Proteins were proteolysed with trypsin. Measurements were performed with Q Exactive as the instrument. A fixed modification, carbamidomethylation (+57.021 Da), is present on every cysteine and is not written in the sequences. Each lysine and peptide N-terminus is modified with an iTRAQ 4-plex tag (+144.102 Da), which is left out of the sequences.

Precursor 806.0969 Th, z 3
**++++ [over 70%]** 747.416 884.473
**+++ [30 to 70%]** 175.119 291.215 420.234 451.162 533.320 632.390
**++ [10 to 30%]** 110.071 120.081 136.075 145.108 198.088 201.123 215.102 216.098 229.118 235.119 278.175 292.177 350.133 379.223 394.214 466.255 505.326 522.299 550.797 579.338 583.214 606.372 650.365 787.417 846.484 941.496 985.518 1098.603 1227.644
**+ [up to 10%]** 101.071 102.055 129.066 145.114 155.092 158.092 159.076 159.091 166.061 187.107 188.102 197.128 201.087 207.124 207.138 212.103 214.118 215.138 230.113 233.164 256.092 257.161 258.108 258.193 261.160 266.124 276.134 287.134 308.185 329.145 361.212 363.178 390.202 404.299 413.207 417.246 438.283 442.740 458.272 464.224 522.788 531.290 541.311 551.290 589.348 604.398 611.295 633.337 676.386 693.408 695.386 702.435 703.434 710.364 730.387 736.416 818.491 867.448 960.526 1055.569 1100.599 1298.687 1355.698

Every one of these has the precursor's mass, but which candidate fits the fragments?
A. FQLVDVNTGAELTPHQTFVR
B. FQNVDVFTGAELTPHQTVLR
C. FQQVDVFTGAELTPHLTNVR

Option A. The counts of b and y ions that match are 19 for A, 4 for B and 3 for C.

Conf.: 99%
Peak identities: [(101.071, "immonium Q"), (102.055, "immonium E"), (110.071, "immonium H"), (120.081, "immonium F"), (129.066, "int(GA)"), (145.108, "intact tag"), (158.092, "y1-17"), (159.076, "int(TG)"), (175.119, "y1"), (187.107, "int(VD-28)"), (188.102, "int(NT-28)"), (197.128, "int(LT-18)"), (198.088, "int(NT-18)"), (201.087, "int(AE)"), (207.124, "int(PH-28)"), (212.103, "int(QT-18)"), (214.118, "int(VN)"), (215.102, "int(VD)"), (215.138, "int(LT)"), (216.098, "int(NT)"), (230.113, "int(QT)"), (235.119, "int(PH)"), (257.161, "y2-17"), (258.108, "int(GAE)"), (266.124, "int(HQ)"), (292.177, "b1"), (329.145, "int(DVN)"), (363.178, "int(PHQ)"), (394.214, "y6(2+)"), (420.234, "b2"), (442.740, "y7(2+)"), (464.224, "int(TPHQ)"), (505.326, "a3"), (522.299, "y4"), (533.320, "b3"), (611.295, "int(PHQTF)"), (632.390, "b4"), (633.337, "y5-17"), (650.365, "y5"), (710.364, "int(PHQTFV)"), (730.387, "b5-17"), (747.416, "b5"), (787.417, "y6"), (818.491, "a6"), (846.484, "b6"), (867.448, "y7-17"), (884.473, "y7"), (960.526, "b7"), (985.518, "y8"), (1098.603, "y9"), (1227.644, "y10"), (1298.687, "y11"), (1355.698, "y12")]